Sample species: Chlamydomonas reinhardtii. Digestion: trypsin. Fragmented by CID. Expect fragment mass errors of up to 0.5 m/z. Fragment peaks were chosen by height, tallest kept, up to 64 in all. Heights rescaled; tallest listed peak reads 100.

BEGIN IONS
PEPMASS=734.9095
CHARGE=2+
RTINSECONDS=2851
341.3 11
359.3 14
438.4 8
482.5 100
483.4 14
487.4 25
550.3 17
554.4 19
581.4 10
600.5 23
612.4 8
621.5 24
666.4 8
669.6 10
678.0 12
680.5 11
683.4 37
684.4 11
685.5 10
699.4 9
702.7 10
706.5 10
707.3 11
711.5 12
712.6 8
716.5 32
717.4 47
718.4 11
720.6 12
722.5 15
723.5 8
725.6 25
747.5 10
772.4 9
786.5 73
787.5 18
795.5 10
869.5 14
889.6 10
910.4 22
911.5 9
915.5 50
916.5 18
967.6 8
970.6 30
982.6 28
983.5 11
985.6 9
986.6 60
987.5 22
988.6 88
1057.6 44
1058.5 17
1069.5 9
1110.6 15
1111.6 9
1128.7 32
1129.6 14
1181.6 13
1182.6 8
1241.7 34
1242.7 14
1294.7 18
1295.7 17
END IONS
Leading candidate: VQLAAAEGEIQALR (very high)
Molecular formula: C63H109N19O21 | Calculated monoisotopic mass: 1467.8045 Da | Bonds covered: 11 of 13 | Organism: Chlamydomonas reinhardtii | Measured neutral mass: 1467.804 Da | Order taken from the database: V1-Q2, G8-E9
Explained peaks:
m/z 786.5: y7+
m/z 986.6: y9+
m/z 915.5: y8+
m/z 1057.6: y10+
m/z 683.4: b7+
m/z 1241.7: y12+
m/z 1128.7: y11+
m/z 982.6: b10+
m/z 487.4: y4+
m/z 621.5: y12++
m/z 600.5: y5+
m/z 987.5: y9+ isotope
m/z 554.4: b6+
m/z 916.5: y8+ isotope
m/z 787.5: y7+ isotope
m/z 1294.7: b13+
m/z 1058.5: y10+ isotope
m/z 1295.7: b13+ isotope
m/z 1110.6: b11+
m/z 483.4: b5+
m/z 1242.7: y12+ isotope
m/z 359.3: y3+
m/z 869.5: b9+
m/z 1129.6: y11+ isotope
m/z 1181.6: b12+
m/z 341.3: b3+
m/z 983.5: b10+ isotope
m/z 684.4: b7+ isotope
m/z 1111.6: b11+ isotope
m/z 666.4: b7-NH3+
m/z 1182.6: b12+ isotope
m/z 612.4: y12-H2O++